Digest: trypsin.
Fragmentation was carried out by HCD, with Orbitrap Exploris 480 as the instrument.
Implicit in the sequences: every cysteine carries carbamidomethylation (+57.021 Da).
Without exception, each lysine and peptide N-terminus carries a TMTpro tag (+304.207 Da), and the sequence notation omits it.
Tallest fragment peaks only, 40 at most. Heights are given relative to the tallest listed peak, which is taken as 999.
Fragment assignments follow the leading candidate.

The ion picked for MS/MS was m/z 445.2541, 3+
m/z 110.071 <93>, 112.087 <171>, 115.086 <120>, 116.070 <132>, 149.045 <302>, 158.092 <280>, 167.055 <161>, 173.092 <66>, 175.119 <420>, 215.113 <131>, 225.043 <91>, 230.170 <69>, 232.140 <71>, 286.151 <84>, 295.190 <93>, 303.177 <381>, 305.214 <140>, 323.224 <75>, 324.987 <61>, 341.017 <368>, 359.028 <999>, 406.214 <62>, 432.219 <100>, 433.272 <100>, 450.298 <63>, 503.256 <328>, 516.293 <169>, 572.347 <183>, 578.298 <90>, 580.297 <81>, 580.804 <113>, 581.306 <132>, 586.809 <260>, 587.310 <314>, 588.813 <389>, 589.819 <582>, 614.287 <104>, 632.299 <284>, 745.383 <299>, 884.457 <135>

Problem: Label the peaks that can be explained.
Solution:
* 175.119 = y1
* 303.177 = y3
* 503.256 = y5
* 745.383 = y7
* 632.299 = y6
* 158.092 = y1-NH3
* 572.347 = b2-NH3
* 112.087 = immonium R-NH3
* 516.293 = b6 2+
* 305.214 = intact tag
* 884.457 = y8-NH3
* 215.113 = y2-NH3
* 614.287 = y6-H2O
* 433.272 = b1
* 432.219 = y4
* 295.190 = b2 2+
* 286.151 = y3-NH3
* 232.140 = y2

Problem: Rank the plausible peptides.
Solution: QRLEAEAGR
Match probability: 99%

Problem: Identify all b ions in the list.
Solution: b1, b2 and b6.

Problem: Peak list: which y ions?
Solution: y1, y2, y3, y4, y5, y6 and y7.

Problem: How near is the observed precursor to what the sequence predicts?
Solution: Taking 445.2551 as the calculated m/z, the error equals -2.2 ppm.

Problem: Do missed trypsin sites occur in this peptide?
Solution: It contains 1, located after R2.